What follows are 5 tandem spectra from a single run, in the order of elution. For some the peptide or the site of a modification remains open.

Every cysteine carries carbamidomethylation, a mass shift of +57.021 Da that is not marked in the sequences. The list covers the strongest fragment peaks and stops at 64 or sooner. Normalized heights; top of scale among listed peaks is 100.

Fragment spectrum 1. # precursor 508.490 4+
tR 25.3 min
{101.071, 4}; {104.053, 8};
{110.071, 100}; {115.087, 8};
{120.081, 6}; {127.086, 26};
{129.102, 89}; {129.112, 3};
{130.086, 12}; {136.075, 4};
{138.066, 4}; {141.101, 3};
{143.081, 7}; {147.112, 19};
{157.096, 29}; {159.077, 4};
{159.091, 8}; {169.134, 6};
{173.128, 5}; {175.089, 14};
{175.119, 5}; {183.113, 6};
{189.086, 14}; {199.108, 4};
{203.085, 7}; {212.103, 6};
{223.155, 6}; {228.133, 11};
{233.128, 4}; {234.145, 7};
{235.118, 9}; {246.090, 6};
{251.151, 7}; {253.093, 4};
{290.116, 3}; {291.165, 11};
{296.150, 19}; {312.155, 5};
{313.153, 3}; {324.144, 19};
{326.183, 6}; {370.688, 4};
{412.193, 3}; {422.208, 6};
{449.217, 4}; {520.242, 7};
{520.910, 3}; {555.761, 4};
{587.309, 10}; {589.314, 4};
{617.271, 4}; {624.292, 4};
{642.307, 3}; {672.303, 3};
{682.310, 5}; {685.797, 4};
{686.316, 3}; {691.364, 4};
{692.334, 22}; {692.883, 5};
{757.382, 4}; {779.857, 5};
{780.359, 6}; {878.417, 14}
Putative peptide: GVAMNPVDHPHGGGNHQHIG
P(correct): 75%
Peak assignments:
{101.071, 4} <immonium Q>; {104.053, 8} <immonium M>;
{110.071, 100} <immonium H>; {115.087, 8} <none>;
{120.081, 6} <none>; {127.086, 26} <none>;
{129.102, 89} <a2>; {129.112, 3} <none>;
{130.086, 12} <none>; {136.075, 4} <none>;
{138.066, 4} <none>; {141.101, 3} <none>;
{143.081, 7} <none>; {147.112, 19} <none>;
{157.096, 29} <b2>; {159.077, 4} <none>;
{159.091, 8} <none>; {169.134, 6} <none>;
{173.128, 5} <none>; {175.089, 14} <internal AM-CO>;
{175.119, 5} <none>; {183.113, 6} <none>;
{189.086, 14} <none>; {199.108, 4} <none>;
{203.085, 7} <internal AM>; {212.103, 6} <internal NP>;
{223.155, 6} <internal HI-CO>; {228.133, 11} <b3>;
{233.128, 4} <none>; {234.145, 7} <none>;
{235.118, 9} <internal HP>; {246.090, 6} <internal MN>;
{251.151, 7} <internal HI>; {253.093, 4} <internal DH>;
{290.116, 3} <none>; {291.165, 11} <none>;
{296.150, 19} <y5 2+>; {312.155, 5} <internal PVD>;
{313.153, 3} <none>; {324.144, 19} <none>;
{326.183, 6} <y3>; {370.688, 4} <none>;
{412.193, 3} <none>; {422.208, 6} <none>;
{449.217, 4} <none>; {520.242, 7} <y15 3+>;
{520.910, 3} <none>; {555.761, 4} <y11 2+>;
{587.309, 10} <none>; {589.314, 4} <none>;
{617.271, 4} <none>; {624.292, 4} <y12 2+>;
{642.307, 3} <none>; {672.303, 3} <none>;
{682.310, 5} <none>; {685.797, 4} <none>;
{686.316, 3} <none>; {691.364, 4} <none>;
{692.334, 22} <none>; {692.883, 5} <none>;
{757.382, 4} <none>; {779.857, 5} <y15 2+>;
{780.359, 6} <b16-H2O 2+>; {878.417, 14} <none>

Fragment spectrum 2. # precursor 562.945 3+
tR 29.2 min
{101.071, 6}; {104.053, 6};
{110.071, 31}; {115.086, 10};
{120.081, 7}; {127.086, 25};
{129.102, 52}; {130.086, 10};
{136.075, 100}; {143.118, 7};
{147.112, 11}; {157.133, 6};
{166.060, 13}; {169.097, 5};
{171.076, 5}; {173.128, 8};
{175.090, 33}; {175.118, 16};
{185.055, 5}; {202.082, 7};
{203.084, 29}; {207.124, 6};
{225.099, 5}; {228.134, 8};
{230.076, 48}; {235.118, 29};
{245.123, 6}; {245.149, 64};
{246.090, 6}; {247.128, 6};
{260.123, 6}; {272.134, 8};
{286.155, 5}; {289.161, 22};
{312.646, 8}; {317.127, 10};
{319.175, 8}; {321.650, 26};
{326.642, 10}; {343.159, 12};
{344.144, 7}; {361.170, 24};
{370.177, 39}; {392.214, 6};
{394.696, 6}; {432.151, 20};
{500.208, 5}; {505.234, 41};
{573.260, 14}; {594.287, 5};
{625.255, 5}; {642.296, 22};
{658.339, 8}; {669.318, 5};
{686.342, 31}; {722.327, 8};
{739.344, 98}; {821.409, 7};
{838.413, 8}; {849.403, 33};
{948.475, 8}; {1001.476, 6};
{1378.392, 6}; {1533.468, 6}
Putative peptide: KGASDGGLYVPHSENR
P(correct): 99%
Peak assignments:
{101.071, 6} <none>; {104.053, 6} <none>;
{110.071, 31} <immonium H>; {115.086, 10} <none>;
{120.081, 7} <none>; {127.086, 25} <none>;
{129.102, 52} <none>; {130.086, 10} <none>;
{136.075, 100} <immonium Y>; {143.118, 7} <none>;
{147.112, 11} <none>; {157.133, 6} <none>;
{166.060, 13} <none>; {169.097, 5} <b2-NH3>;
{171.076, 5} <none>; {173.128, 8} <none>;
{175.090, 33} <none>; {175.118, 16} <y1>;
{185.055, 5} <none>; {202.082, 7} <none>;
{203.084, 29} <none>; {207.124, 6} <internal PH-CO>;
{225.099, 5} <internal HS>; {228.134, 8} <internal GGL>;
{230.076, 48} <internal DGG>; {235.118, 29} <internal PH>;
{245.123, 6} <none>; {245.149, 64} <none>;
{246.090, 6} <none>; {247.128, 6} <none>;
{260.123, 6} <none>; {272.134, 8} <y2-NH3>;
{286.155, 5} <none>; {289.161, 22} <y2>;
{312.646, 8} <y5-H2O 2+>; {317.127, 10} <none>;
{319.175, 8} <none>; {321.650, 26} <y5 2+>;
{326.642, 10} <none>; {343.159, 12} <internal DGGL>;
{344.144, 7} <none>; {361.170, 24} <y6-H2O 2+>;
{370.177, 39} <y6 2+>; {392.214, 6} <none>;
{394.696, 6} <none>; {432.151, 20} <none>;
{500.208, 5} <none>; {505.234, 41} <y4>;
{573.260, 14} <b7>; {594.287, 5} <none>;
{625.255, 5} <none>; {642.296, 22} <y5>;
{658.339, 8} <none>; {669.318, 5} <b8-NH3>;
{686.342, 31} <b8>; {722.327, 8} <none>;
{739.344, 98} <y6>; {821.409, 7} <a9>;
{838.413, 8} <y7>; {849.403, 33} <b9>;
{948.475, 8} <b10>; {1001.476, 6} <y8>;
{1378.392, 6} <none>; {1533.468, 6} <none>

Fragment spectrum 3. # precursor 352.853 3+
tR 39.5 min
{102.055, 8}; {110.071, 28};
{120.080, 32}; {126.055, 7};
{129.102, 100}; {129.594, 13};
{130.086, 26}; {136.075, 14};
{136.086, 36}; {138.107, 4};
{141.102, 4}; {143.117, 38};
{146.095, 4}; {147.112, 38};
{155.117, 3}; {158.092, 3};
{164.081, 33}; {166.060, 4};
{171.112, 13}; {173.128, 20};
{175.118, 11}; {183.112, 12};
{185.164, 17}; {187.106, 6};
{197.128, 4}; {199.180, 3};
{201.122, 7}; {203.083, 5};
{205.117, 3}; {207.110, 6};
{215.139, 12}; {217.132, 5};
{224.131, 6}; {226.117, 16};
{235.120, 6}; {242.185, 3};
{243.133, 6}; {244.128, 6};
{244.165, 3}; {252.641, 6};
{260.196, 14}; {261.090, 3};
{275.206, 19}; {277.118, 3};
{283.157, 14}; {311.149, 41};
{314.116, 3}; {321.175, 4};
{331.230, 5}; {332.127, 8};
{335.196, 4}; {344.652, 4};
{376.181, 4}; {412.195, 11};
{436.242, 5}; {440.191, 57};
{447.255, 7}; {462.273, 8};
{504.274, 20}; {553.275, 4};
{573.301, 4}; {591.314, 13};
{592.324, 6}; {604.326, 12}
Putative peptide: (+26)-HFELGGDKK
P(correct): 85%
Peak assignments:
{102.055, 8} <immonium E>; {110.071, 28} <immonium H>;
{120.080, 32} <immonium F>; {126.055, 7} <none>;
{129.102, 100} <y1-H2O>; {129.594, 13} <y2-NH3 2+>;
{130.086, 26} <y1-NH3>; {136.075, 14} <none>;
{136.086, 36} <a1>; {138.107, 4} <y2 2+>;
{141.102, 4} <none>; {143.117, 38} <internal LG-CO>;
{146.095, 4} <none>; {147.112, 38} <y1>;
{155.117, 3} <none>; {158.092, 3} <none>;
{164.081, 33} <b1>; {166.060, 4} <none>;
{171.112, 13} <internal LG>; {173.128, 20} <none>;
{175.118, 11} <none>; {183.112, 12} <none>;
{185.164, 17} <none>; {187.106, 6} <y3-NH3 2+>;
{197.128, 4} <none>; {199.180, 3} <none>;
{201.122, 7} <none>; {203.083, 5} <none>;
{205.117, 3} <none>; {207.110, 6} <none>;
{215.139, 12} <internal EL-CO>; {217.132, 5} <none>;
{224.131, 6} <y4 2+>; {226.117, 16} <none>;
{235.120, 6} <none>; {242.185, 3} <none>;
{243.133, 6} <internal EL>; {244.128, 6} <y5-NH3 2+>;
{244.165, 3} <none>; {252.641, 6} <y5 2+>;
{260.196, 14} <none>; {261.090, 3} <none>;
{275.206, 19} <y2>; {277.118, 3} <internal FE>;
{283.157, 14} <a2>; {311.149, 41} <b2>;
{314.116, 3} <none>; {321.175, 4} <none>;
{331.230, 5} <none>; {332.127, 8} <none>;
{335.196, 4} <none>; {344.652, 4} <none>;
{376.181, 4} <none>; {412.195, 11} <a3>;
{436.242, 5} <none>; {440.191, 57} <b3>;
{447.255, 7} <y4>; {462.273, 8} <none>;
{504.274, 20} <y5>; {553.275, 4} <b4>;
{573.301, 4} <none>; {591.314, 13} <none>;
{592.324, 6} <none>; {604.326, 12} <none>

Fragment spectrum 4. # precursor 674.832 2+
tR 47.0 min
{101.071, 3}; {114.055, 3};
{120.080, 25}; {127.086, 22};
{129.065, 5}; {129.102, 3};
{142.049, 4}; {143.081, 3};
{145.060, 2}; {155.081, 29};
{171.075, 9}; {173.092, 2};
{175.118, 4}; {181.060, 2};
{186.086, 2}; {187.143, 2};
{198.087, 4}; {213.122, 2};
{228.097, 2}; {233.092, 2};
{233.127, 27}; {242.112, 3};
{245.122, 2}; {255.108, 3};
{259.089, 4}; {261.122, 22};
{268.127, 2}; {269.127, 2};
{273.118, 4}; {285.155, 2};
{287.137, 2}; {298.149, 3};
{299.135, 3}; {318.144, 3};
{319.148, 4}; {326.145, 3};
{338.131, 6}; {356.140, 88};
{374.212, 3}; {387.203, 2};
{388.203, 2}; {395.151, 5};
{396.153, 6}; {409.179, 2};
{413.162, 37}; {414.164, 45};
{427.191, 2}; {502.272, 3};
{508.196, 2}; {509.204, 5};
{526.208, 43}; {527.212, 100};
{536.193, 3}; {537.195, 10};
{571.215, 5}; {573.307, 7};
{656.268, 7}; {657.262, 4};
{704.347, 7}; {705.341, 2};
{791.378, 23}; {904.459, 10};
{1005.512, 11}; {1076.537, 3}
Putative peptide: GAGSATLSMAQAGAR
P(correct): 90%
Peak assignments:
{101.071, 3} <a2>; {114.055, 3} <none>;
{120.080, 25} <none>; {127.086, 22} <none>;
{129.065, 5} <b2>; {129.102, 3} <none>;
{142.049, 4} <none>; {143.081, 3} <none>;
{145.060, 2} <none>; {155.081, 29} <none>;
{171.075, 9} <none>; {173.092, 2} <none>;
{175.118, 4} <y1>; {181.060, 2} <none>;
{186.086, 2} <b3>; {187.143, 2} <none>;
{198.087, 4} <none>; {213.122, 2} <none>;
{228.097, 2} <none>; {233.092, 2} <none>;
{233.127, 27} <none>; {242.112, 3} <none>;
{245.122, 2} <a4>; {255.108, 3} <b4-H2O>;
{259.089, 4} <none>; {261.122, 22} <none>;
{268.127, 2} <none>; {269.127, 2} <none>;
{273.118, 4} <b4>; {285.155, 2} <none>;
{287.137, 2} <none>; {298.149, 3} <none>;
{299.135, 3} <none>; {318.144, 3} <none>;
{319.148, 4} <none>; {326.145, 3} <b5-H2O>;
{338.131, 6} <none>; {356.140, 88} <none>;
{374.212, 3} <y4>; {387.203, 2} <none>;
{388.203, 2} <none>; {395.151, 5} <none>;
{396.153, 6} <none>; {409.179, 2} <none>;
{413.162, 37} <none>; {414.164, 45} <none>;
{427.191, 2} <b6-H2O>; {502.272, 3} <y5>;
{508.196, 2} <none>; {509.204, 5} <none>;
{526.208, 43} <none>; {527.212, 100} <none>;
{536.193, 3} <none>; {537.195, 10} <none>;
{571.215, 5} <none>; {573.307, 7} <y6>;
{656.268, 7} <none>; {657.262, 4} <none>;
{704.347, 7} <y7>; {705.341, 2} <none>;
{791.378, 23} <y8>; {904.459, 10} <y9>;
{1005.512, 11} <y10>; {1076.537, 3} <y11>

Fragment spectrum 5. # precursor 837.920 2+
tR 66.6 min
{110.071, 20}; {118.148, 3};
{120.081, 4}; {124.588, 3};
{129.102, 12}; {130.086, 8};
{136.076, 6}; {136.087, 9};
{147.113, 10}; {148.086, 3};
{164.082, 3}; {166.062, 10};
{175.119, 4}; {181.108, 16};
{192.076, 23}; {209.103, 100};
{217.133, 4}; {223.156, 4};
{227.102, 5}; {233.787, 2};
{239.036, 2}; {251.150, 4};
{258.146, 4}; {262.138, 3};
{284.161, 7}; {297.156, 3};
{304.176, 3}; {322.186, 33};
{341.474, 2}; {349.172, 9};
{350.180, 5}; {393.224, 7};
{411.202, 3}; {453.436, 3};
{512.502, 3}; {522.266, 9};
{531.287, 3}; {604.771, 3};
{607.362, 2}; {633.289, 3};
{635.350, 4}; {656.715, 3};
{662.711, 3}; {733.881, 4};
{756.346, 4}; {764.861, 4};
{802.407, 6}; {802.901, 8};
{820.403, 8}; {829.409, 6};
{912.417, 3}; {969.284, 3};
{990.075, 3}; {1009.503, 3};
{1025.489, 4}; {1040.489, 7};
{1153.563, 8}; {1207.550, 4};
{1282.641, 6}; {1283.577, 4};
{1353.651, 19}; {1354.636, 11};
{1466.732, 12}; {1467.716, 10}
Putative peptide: AHLAEIQLNGGSIADK plus a potassium ion in place of a proton (+37.956 Da), site not determined
P(correct): 90%
Peak assignments:
{110.071, 20} <immonium H>; {118.148, 3} <none>;
{120.081, 4} <none>; {124.588, 3} <none>;
{129.102, 12} <y1-H2O>; {130.086, 8} <y1-NH3>;
{136.076, 6} <none>; {136.087, 9} <none>;
{147.113, 10} <y1>; {148.086, 3} <none>;
{164.082, 3} <none>; {166.062, 10} <none>;
{175.119, 4} <none>; {181.108, 16} <a2>;
{192.076, 23} <none>; {209.103, 100} <b2>;
{217.133, 4} <none>; {223.156, 4} <internal HL-CO>;
{227.102, 5} <none>; {233.787, 2} <none>;
{239.036, 2} <none>; {251.150, 4} <internal HL>;
{258.146, 4} <internal GSI>; {262.138, 3} <none>;
{284.161, 7} <none>; {297.156, 3} <none>;
{304.176, 3} <b3-H2O>; {322.186, 33} <b3>;
{341.474, 2} <none>; {349.172, 9} <none>;
{350.180, 5} <none>; {393.224, 7} <b4>;
{411.202, 3} <none>; {453.436, 3} <none>;
{512.502, 3} <none>; {522.266, 9} <b5>;
{531.287, 3} <none>; {604.771, 3} <none>;
{607.362, 2} <none>; {633.289, 3} <y12-NH3 2+>;
{635.350, 4} <b6>; {656.715, 3} <none>;
{662.711, 3} <none>; {733.881, 4} <none>;
{756.346, 4} <b15-NH3 2+>; {764.861, 4} <b15 2+>;
{802.407, 6} <y15 2+>; {802.901, 8} <y15 2+ 13C>;
{820.403, 8} <none>; {829.409, 6} <p-NH3 2+>;
{912.417, 3} <y9>; {969.284, 3} <none>;
{990.075, 3} <none>; {1009.503, 3} <none>;
{1025.489, 4} <none>; {1040.489, 7} <y10>;
{1153.563, 8} <y11>; {1207.550, 4} <none>;
{1282.641, 6} <none>; {1283.577, 4} <none>;
{1353.651, 19} <y13>; {1354.636, 11} <none>;
{1466.732, 12} <y14>; {1467.716, 10} <none>

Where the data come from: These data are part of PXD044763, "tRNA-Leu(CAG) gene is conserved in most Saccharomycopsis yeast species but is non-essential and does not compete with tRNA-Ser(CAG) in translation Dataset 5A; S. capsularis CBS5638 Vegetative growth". Taxon: Saccharomycopsis capsularis. The protein sample was treated with trypsin for digestion. Instrument: Q Exactive (fragmentation by HCD).